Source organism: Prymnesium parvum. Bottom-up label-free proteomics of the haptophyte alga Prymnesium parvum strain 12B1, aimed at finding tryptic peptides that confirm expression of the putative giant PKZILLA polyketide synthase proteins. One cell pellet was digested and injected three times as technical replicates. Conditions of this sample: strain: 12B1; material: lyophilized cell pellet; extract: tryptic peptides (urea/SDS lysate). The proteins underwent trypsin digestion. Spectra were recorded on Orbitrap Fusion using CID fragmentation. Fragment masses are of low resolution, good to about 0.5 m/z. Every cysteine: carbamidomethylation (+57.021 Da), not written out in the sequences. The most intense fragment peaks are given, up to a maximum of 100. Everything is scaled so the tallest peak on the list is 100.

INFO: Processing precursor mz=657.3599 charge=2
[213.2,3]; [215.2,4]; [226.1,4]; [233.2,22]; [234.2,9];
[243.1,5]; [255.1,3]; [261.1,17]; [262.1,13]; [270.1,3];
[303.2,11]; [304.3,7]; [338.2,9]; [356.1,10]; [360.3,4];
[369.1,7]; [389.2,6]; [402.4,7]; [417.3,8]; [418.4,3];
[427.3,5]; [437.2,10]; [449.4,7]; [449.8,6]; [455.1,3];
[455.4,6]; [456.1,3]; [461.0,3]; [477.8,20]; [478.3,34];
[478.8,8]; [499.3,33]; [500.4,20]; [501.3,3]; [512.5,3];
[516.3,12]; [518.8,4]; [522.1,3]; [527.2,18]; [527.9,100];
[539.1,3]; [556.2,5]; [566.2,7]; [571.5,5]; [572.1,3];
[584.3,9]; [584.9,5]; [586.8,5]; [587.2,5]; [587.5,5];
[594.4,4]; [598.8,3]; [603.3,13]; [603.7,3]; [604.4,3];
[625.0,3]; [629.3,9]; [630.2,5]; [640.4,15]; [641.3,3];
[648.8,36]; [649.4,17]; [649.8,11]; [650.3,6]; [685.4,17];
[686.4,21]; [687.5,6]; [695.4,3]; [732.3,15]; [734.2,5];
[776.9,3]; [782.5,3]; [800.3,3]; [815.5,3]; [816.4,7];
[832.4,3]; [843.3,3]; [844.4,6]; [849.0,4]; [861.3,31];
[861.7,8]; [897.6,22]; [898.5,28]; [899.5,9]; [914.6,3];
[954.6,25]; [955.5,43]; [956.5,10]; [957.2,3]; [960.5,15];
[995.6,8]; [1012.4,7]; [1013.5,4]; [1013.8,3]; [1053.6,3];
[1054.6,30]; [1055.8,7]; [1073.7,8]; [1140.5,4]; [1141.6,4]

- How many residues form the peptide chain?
  The peptide is 12 residues long.

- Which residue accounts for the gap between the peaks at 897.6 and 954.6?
  The distance between the peaks is 57.0, which fits the residue mass of glycine (G), 57.0.

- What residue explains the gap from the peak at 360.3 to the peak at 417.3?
  The gap equals 57.0 and corresponds to glycine (G), which has a residue mass of 57.0.

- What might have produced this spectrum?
  FLVGPDGEPVKR
Confidence: 0.99
Alternatives: -

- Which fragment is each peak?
  648.8 (precursor-H2O^2), 499.3 (y4), 954.6 (y9), 233.2 (a2), 897.6 (y8), 686.4 (b7), 477.8 (y9^2), 527.2 (y10^2), 685.4 (y6), 261.1 (b2), 303.2 (y2), 629.3 (b6), 584.3 (y11^2), 417.3 (b4), 402.4 (y3), 687.5 (b7 isotope), 389.2 (a4), 630.2 (b6 isotope), 360.3 (b3), 1053.6 (y10), 815.5 (b8), 418.4 (b4 isotope), 782.5 (y7-H2O)

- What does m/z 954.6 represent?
  The peak at m/z 954.6 belongs to y9, i.e. the last 9 residues (GPDGEPVKR), charge 1+.

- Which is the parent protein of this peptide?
  Glutathione peroxidase (AB1Y20_021876, A0AB34JJK8), residues 127 to 138.

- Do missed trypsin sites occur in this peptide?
  The missed-cleavage count is 1, with no cut after K11.